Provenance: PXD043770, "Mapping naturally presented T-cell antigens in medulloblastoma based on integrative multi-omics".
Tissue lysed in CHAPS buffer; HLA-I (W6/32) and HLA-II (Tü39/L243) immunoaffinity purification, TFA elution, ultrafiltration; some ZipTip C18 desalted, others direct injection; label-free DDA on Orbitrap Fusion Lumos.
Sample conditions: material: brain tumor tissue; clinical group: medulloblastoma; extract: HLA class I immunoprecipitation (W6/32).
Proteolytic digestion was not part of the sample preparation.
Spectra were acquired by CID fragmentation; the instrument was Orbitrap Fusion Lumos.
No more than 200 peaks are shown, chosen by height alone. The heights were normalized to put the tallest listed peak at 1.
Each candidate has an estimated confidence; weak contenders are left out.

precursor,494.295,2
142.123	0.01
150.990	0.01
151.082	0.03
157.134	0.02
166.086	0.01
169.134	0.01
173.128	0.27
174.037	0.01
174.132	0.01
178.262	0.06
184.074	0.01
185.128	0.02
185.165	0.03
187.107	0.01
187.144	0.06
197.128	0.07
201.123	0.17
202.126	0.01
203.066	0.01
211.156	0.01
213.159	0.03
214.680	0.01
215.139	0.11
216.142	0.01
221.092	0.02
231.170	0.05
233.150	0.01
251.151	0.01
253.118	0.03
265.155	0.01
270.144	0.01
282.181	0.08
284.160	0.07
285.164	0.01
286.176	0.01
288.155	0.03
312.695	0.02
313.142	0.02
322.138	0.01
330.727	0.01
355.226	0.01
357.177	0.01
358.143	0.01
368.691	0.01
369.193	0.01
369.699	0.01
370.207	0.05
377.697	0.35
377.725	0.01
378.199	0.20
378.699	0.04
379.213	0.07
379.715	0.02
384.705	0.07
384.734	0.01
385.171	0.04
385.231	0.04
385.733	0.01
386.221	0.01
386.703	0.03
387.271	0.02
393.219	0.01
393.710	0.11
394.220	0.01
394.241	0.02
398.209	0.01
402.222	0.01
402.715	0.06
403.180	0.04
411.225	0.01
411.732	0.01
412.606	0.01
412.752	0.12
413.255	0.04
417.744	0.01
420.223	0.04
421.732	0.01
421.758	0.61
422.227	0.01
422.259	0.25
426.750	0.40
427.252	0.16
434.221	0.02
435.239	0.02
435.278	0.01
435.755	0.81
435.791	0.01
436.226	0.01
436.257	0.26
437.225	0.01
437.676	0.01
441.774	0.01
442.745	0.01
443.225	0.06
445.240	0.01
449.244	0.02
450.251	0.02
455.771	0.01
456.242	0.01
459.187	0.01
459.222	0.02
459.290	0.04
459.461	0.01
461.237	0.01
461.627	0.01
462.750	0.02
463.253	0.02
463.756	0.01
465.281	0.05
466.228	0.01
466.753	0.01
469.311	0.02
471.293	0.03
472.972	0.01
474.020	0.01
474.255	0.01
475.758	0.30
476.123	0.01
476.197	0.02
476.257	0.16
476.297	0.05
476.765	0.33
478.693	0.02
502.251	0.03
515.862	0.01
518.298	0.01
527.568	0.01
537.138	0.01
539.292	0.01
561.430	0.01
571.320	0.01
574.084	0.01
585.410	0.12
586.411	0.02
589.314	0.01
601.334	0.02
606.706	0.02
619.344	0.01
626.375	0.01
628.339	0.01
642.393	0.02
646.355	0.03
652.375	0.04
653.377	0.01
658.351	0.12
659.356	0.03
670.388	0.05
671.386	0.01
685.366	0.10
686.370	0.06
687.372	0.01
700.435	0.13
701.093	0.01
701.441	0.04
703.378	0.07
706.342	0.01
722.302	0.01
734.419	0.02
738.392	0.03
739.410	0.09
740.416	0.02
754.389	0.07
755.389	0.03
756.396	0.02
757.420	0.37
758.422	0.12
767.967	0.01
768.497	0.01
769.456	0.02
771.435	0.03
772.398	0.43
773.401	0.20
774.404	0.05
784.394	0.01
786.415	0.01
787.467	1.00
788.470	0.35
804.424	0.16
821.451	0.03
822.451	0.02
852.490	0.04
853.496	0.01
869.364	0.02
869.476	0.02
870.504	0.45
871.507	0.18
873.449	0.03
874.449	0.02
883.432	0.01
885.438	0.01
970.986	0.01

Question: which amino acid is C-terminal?
It is valine (V).

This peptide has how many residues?
The peptide has 9 residues.

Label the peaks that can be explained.
| m/z | ion |
|---|---|
| 231.17 | y2 |
| 585.41 | y5 |
| 700.44 | y6 |
| 787.47 | y7 |
| 394.24 | y7 2+ |
| 201.12 | b2 |
| 288.16 | b3 |
| 403.18 | b4 |
| 502.25 | b5 |
| 658.35 | b6 |
| 757.42 | b7 |
| 379.21 | b7 2+ |
| 870.50 | b8 |
| 435.76 | b8 2+ |
| 213.16 | y2-H2O |
| 469.31 | y4-NH3 |
| 769.46 | y7-H2O |
| 385.23 | y7-H2O 2+ |
| 441.77 | y8-H2O 2+ |
| 270.14 | b3-H2O |
| 385.17 | b4-H2O |
| 739.41 | b7-H2O |
| 370.21 | b7-H2O 2+ |
| 852.49 | b8-H2O |
| 426.75 | b8-H2O 2+ |
| 173.13 | a2 |
| 474.26 | a5 |
| 203.07 | internal SD |
| 174.13 | a2 isotope |
| 202.13 | b2 isotope |
| 379.72 | b7 2+ isotope |
| 385.73 | y7-H2O 2+ isotope |
| 427.25 | b8-H2O 2+ isotope |
| 436.26 | b8 2+ isotope |
| 586.41 | y5 isotope |
| 659.36 | b6 isotope |
| 701.44 | y6 isotope |
| 740.42 | b7-H2O isotope |
| 758.42 | b7 isotope |
| 788.47 | y7 isotope |
| 853.50 | b8-H2O isotope |
| 871.51 | b8 isotope |

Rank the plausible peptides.
#1 SLSDVRVIV (very high)
Likely also present: ITSPVHVSF [z=2] - y1 166.09, b2 215.14, y2 253.12, y6 685.37, b7 734.42, y7 772.40, b8 821.45, y8 873.45